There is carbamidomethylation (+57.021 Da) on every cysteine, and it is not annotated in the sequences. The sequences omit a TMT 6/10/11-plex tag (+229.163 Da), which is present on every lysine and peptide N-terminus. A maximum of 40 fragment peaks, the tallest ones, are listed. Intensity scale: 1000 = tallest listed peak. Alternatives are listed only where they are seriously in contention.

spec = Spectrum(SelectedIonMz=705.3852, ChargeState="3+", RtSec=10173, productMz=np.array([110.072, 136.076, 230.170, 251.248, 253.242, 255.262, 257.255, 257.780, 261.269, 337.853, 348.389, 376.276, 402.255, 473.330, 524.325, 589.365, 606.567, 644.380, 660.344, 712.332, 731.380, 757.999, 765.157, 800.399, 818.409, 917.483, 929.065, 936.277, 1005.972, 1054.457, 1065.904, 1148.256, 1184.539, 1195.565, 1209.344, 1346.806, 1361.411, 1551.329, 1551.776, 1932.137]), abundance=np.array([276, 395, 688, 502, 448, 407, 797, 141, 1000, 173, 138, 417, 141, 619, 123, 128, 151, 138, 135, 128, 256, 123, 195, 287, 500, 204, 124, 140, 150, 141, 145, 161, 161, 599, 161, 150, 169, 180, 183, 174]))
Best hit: DISDASVYDVYALPK (prob. 99%)
Modified residues: only the fixed ones
Monoisotopic mass: 2113.1349 Da
Precursor mass error: -0.5 ppm
Cleavages seen: 7 of 14
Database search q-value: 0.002
From protein: 40S ribosomal protein S26 (MGAL_10B021156, A0A8B6EK07)
Observed mass: 2113.134 Da
Marked peaks:
mz,ion
376.276,y(1)
473.330,y(2)
660.344,b(4)
731.380,b(5)
818.409,b(6)
917.483,b(7)
1195.565,b(9)
800.399,b(6)-H2O
136.076,immonium Y
230.170,intact tag

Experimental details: The origin of the sample is Mytilus galloprovincialis. Sample conditions: run type: fraction series; material: gills; mixed conditions: control, solvent control (acetone) and TDCPP 10 µg/L at 7 and 28 days; extract: high pH reversed-phase peptide fraction; fraction: fraction 4. Protease used: trypsin. Spectra from LTQ Orbitrap Elite.